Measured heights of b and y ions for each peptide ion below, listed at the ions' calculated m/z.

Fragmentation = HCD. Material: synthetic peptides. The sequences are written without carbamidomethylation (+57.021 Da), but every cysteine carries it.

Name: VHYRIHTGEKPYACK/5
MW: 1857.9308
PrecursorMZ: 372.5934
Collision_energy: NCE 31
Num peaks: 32
147.113 396 y1
237.135 430 b2
269.486 92 b6+++
271.126 37 y4++
278.653 82 b4++
307.143 911 y2
319.652 835 y5++
351.839 15 y9+++
365.189 35 b9+++
378.181 999 y3
383.699 112 y6++
400.198 32 b3
403.725 140 b6++
407.888 32 b10+++
448.221 38 y7++
454.248 36 b7++
476.731 302 y8++
482.759 52 b8++
487.254 42 y12+++
494.593 21 b12+++
527.255 116 y9++
541.244 809 y4
541.608 102 y13+++
547.281 162 b9++
556.299 133 b4
611.328 29 b10++
638.297 978 y5
669.383 73 b5
766.392 52 y6
806.442 16 b6
895.434 15 y7
1093.554 23 b9

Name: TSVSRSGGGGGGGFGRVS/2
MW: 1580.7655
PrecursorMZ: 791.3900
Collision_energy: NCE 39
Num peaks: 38
106.050 19 y1
189.087 571 b2
205.118 145 y2
288.155 93 b3
361.219 32 y3
375.187 93 b4
395.196 32 b9++
418.241 123 y4
509.239 60 b13++
531.289 278 b5
565.309 81 y5
582.773 27 b14++
604.300 93 y14++
611.284 29 b15++
618.321 84 b6
622.331 92 y6
647.816 88 y15++
675.342 381 b7
679.352 101 y7
689.335 999 b16++
697.350 96 y16++
732.363 107 b8
736.374 110 y8
738.869 154 b17++
740.866 98 y17++
789.385 84 b9
793.395 143 y9
846.406 75 b10
850.417 180 y10
903.428 98 b11
907.438 246 y11
960.449 158 b12
964.460 656 y12
1017.471 509 b13
1051.492 932 y13
1164.539 121 b14
1221.561 129 b15
1377.662 37 b16

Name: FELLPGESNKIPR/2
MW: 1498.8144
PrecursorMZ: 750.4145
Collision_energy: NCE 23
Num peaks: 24
175.119 19 y1
272.172 110 y2
277.118 330 b2
385.256 31 y3
390.202 919 b3
450.749 3 y8++
499.275 606 y9++
503.286 239 b4
513.351 9 y4
555.817 208 y10++
600.339 12 b5
612.359 209 y11++
627.394 10 y5
657.361 6 b6
676.880 27 y12++
714.426 43 y6
786.403 13 b7
843.468 19 y7
900.490 43 y8
997.543 999 y9
1110.627 42 y10
1115.573 6 b10
1223.711 26 y11
1228.657 33 b11

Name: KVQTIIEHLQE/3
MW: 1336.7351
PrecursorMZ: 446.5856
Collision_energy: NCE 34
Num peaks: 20
148.060 999 y1
178.618 6 b3++
228.171 112 b2
276.119 34 y2
356.229 162 b3
384.698 8 y6++
389.203 39 y3
457.277 634 b4
475.277 289 b8++
526.262 89 y4
531.819 48 b9++
570.361 206 b5
595.848 30 b10++
605.327 7 y10++
655.305 87 y5
683.445 20 b6
768.389 148 y6
812.488 99 b7
949.547 24 b8
1062.631 11 b9

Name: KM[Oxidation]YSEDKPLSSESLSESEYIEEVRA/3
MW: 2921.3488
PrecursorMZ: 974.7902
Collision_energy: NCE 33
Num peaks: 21
246.156 183 y2
276.138 181 b2
345.224 475 y3
439.201 114 b3
474.267 317 y4
498.229 73 b8++
526.233 57 b4
598.287 327 b10++
603.310 615 y5
655.276 100 b5
716.394 545 y6
749.840 130 b13++
770.303 263 b6
879.457 899 y7
898.398 247 b7
1008.500 426 y8
1095.532 999 y9
1108.534 99 b9
1224.574 542 y10
1311.606 807 y11
1511.722 101 y13

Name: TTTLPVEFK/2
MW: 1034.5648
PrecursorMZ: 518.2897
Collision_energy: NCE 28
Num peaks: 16
147.113 32 y1
203.103 338 b2
294.181 136 y2
304.150 72 b3
310.176 112 y5++
366.718 14 y6++
417.234 20 b4
417.242 20 y7++
423.224 54 y3
467.766 13 y8++
522.292 35 y4
619.345 999 y5
732.429 219 y6
742.398 3 b7
833.477 775 y7
934.524 47 y8

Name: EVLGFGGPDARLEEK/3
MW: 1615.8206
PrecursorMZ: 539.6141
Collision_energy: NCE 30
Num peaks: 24
147.113 69 y1
229.118 197 b2
276.155 119 y2
342.202 12 b3
373.214 87 y6++
399.224 3 b4
405.198 9 y3
479.254 96 y8++
507.764 156 y9++
518.282 17 y4
536.275 820 y10++
609.809 372 y11++
638.320 999 y12++
674.383 14 y5
694.862 523 y13++
744.396 10 y14++
745.420 95 y6
860.447 18 y7
943.452 30 b10
957.500 62 y8
1014.521 34 y9
1071.543 98 y10
1218.611 3 y11
1275.633 9 y12

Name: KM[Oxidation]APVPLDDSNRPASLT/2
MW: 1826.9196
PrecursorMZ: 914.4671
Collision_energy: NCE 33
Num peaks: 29
120.066 9 y1
233.150 10 y2
276.138 175 b2
320.182 8 y3
347.175 239 b3
444.228 19 b4
488.271 67 y5
543.296 242 b5
643.323 289 y12++
644.373 30 y6
670.835 11 b12++
692.857 21 y13++
741.383 57 y14++
753.433 23 b7
754.880 6 b14++
758.416 35 y7
776.902 60 y15++
845.448 322 y8
854.938 28 b16++
868.460 21 b8
960.474 289 y9
983.487 18 b9
1075.501 173 y10
1188.585 76 y11
1285.638 999 y12
1340.663 7 b12
1384.707 41 y13
1481.759 128 y14
1552.797 21 y15

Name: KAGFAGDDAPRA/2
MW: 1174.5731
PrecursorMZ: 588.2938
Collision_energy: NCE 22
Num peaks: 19
200.139 187 b2
257.161 35 b3
343.209 103 y3
404.229 148 b4
414.246 999 y4
475.266 155 b5
524.246 87 y11++
529.273 388 y5
532.288 38 b6
543.770 153 b11++
644.300 50 y6
647.315 296 b7
701.321 235 y7
762.342 583 b8
772.358 204 y8
833.379 49 b9
919.427 47 y9
976.448 334 y10
1047.485 415 y11

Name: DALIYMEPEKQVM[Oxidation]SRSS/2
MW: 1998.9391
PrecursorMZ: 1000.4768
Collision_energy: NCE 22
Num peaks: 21
187.071 87 b2
300.155 731 b3
413.239 660 b4
576.303 379 b5
582.788 83 y10++
583.250 90 y5
682.319 108 y6
707.343 255 b6
712.829 241 y12++
794.361 775 y13++
810.377 144 y7
836.386 380 b7
850.903 425 y14++
904.440 219 b15++
907.445 208 y15++
938.472 212 y8
942.963 659 y16++
947.956 374 b16++
1164.568 999 y10
1293.610 333 y11
1424.651 179 y12

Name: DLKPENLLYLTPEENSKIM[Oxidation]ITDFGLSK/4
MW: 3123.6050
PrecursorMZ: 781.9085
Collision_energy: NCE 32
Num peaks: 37
147.113 167 y1
229.118 108 b2
234.145 184 y2
347.229 57 y3
349.179 22 b6++
357.213 50 b3
404.250 87 y4
405.721 90 b7++
462.263 153 b8++
543.795 117 b9++
551.319 223 y5
583.309 26 b5
600.337 25 b10++
608.973 567 y16+++
634.850 28 y11++
642.656 122 y17+++
650.861 69 b11++
666.346 68 y6
680.350 38 y18+++
697.352 199 b6
735.387 68 y13++
767.393 132 y7
799.908 142 y14++
810.436 404 b7
864.430 146 y15++
880.477 84 y8
912.956 999 y16++
923.520 449 b8
963.480 330 y17++
964.496 205 b25+++
1020.022 110 y18++
1027.513 95 y9
1086.583 238 b9
1101.554 60 y19++
1140.597 69 y10
1199.667 70 b10
1300.715 41 b11

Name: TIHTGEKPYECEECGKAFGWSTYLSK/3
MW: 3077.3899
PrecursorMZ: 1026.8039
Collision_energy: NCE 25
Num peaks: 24
147.113 262 y1
234.145 678 y2
347.229 222 y3
352.198 999 b3
453.246 362 b4
510.292 207 y4
639.310 324 b6
698.372 353 y6
752.866 214 y13++
767.405 447 b7
817.388 238 y14++
867.859 226 b14++
941.473 318 y8
960.417 605 b16++
995.935 371 b17++
1069.469 314 b18++
1088.541 712 y9
1156.504 947 y19++
1159.578 605 y10
1313.583 800 y22++
1364.107 544 y23++
1366.591 319 b23++
1423.133 464 b24++
1466.649 261 b25++

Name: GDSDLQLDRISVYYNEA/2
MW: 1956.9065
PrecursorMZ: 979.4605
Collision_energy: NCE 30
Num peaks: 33
173.056 141 b2
219.098 232 y2
260.088 91 b3
333.140 779 y3
375.115 362 b4
488.199 317 b5
496.204 315 y4
500.738 43 b9++
557.280 35 b10++
557.780 15 y9++
600.796 88 b11++
616.257 111 b6
650.331 52 b12++
659.267 178 y5
729.341 62 b7
731.862 39 b13++
758.336 18 y6
813.394 15 b14++
844.368 25 b8
845.368 15 y7
934.937 43 b16++
1000.469 297 b9
1113.553 255 b10
1114.553 232 y9
1200.585 334 b11
1229.580 186 y10
1299.654 999 b12
1342.664 187 y11
1462.717 643 b13
1470.722 110 y12
1583.806 23 y13
1625.781 215 b14
1739.823 44 b15

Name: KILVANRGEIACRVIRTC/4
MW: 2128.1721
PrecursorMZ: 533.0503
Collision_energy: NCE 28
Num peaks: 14
179.048 233 y1
242.186 37 b2
280.096 7 y2
355.270 12 b3
454.339 5 b4
518.263 12 y8++
535.608 13 y13+++
549.281 10 y4
559.287 84 y14+++
574.805 29 y9++
592.310 176 y15+++
630.005 999 y16+++
648.350 11 y5
667.700 695 y17+++